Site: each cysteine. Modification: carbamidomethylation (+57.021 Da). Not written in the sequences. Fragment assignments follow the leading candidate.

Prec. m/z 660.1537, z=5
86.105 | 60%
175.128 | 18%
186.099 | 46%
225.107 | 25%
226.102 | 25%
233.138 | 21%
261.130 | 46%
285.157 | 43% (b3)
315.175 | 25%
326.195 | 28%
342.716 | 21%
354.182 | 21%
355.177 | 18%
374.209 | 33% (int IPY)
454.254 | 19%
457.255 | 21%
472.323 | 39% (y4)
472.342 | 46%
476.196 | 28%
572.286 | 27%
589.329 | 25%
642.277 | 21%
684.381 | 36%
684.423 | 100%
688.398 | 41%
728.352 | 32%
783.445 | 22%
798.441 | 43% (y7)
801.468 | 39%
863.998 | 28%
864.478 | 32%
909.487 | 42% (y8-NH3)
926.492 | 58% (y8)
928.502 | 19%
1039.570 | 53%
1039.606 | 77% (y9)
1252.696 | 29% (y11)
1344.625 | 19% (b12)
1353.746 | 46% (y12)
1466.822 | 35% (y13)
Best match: GQVLSVCVEEENIIPYITNVLQNPDLALR
How sure: 90%
Other possibilities: none close
Modifications: only the fixed ones; Chemical formula: C145H238N38O47S; Calculated monoisotopic mass: 3295.7122 Da; Protein match: Clathrin heavy chain 1 (CLTC, Q00610)

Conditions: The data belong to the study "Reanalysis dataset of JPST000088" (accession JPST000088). The sample was prepared from Homo sapiens. Peptides were produced with trypsin as the protease. Spectrometer: TripleTOF 5600.